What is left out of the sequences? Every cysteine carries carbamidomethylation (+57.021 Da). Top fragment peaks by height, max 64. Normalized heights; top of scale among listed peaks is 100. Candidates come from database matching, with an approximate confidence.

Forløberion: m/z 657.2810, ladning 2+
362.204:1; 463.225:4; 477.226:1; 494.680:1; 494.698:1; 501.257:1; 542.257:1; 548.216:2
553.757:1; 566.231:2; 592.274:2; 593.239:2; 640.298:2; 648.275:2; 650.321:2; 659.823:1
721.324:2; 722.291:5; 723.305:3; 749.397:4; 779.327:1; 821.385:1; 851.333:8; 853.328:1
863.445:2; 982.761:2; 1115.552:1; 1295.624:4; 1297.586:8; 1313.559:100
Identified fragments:
ion	m/z
y5	593.239
y6 +E	722.291
y7 +E	851.333
y8 2+ +H	494.698
b4	463.225
b5 +E	592.274
b6 +E	721.324
precursor-H2O 2+	648.275
precursor	1313.559
Best candidate: [Gln->pyro-Glu]-QTIHEEGCNSR
Estimated probability: 0.90
Mods: cyclisation to pyroglutamate on the N-terminus
Chemical formula: C51H80N18O21S
Theoretical neutral mass: 1312.5466 Da
Precursor mass error: +0.6 ppm
Bond coverage: 4 of 10
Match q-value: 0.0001
Source protein: Gremlin-1 (GREM1, O60565)
Species: Homo sapiens

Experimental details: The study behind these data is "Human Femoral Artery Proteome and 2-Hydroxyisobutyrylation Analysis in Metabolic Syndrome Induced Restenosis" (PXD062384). Taxonomy: Homo sapiens. Proteins were proteolysed with trypsin. These spectra were measured on timsTOF Pro. The peak lists were processed by MaxQuant, which moves fragments of known charge to their 1+ m/z.